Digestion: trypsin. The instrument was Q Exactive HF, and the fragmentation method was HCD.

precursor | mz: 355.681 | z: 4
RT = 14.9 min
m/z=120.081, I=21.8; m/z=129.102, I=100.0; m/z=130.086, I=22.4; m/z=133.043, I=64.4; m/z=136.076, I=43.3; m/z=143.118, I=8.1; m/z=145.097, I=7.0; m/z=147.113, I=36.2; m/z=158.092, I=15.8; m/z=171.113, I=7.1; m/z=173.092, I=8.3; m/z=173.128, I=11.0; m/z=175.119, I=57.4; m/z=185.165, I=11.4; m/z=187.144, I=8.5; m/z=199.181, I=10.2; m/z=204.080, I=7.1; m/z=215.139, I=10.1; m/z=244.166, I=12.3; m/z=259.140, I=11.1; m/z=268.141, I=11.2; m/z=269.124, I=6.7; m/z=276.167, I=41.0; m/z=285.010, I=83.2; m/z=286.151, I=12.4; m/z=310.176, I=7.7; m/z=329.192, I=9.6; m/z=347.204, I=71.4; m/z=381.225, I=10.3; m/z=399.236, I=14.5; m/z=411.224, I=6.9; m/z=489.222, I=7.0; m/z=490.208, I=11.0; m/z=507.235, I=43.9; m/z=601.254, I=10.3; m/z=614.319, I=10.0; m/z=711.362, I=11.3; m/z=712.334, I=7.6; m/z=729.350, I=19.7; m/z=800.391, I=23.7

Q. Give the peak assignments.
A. 347.204: y3; 133.043: imm(C(cam)); 175.119: y1; 507.235: y4; 276.167: y2; 800.391: b7; 729.350: b6; 158.092: y1-NH3; 259.140: y2-NH3; 490.208: y4-NH3; 329.192: y3-H2O; 489.222: y4-H2O

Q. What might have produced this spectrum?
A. KDRVDDALC(+57.02)ATR [0.99]